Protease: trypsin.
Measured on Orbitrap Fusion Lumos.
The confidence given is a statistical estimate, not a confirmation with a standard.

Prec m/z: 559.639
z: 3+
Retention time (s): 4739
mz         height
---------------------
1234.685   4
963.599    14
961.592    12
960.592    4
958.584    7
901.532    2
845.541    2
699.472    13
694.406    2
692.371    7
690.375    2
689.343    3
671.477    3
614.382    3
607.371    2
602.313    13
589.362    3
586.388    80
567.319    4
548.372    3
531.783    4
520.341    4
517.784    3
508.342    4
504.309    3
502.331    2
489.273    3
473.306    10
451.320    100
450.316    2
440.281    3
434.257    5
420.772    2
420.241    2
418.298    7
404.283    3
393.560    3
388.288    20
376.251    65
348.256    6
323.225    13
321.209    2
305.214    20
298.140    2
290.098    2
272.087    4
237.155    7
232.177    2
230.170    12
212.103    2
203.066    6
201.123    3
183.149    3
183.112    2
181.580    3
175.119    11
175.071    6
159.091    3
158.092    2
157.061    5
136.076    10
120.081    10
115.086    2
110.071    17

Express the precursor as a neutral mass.
1675.895 Da [(m/z − 1.00728) × 3].

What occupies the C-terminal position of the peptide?
Lysine (K)

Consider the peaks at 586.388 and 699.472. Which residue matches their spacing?
Peak-to-peak difference 113.084; matches leucine or isoleucine (L/I), residue mass 113.084.

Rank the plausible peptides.
[TMTpro]-APILSDSSC[Trioxidation]K[TMTpro]
Est. probability: 0.90

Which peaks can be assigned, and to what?
451.320 (y1), 586.388 (b3), 376.251 (b1), 305.214 (tag ion), 699.472 (b4), 602.313 (y2), 473.306 (b2), 203.066 (internal SD), 348.256 (a1), 175.071 (internal SS), 157.061 (internal SS-H2O), 272.087 (internal SDS-H2O), 201.123 (internal LS), 689.343 (y3), 671.477 (a4), 290.098 (internal SDS), 183.112 (internal LS-H2O), 901.532 (b6)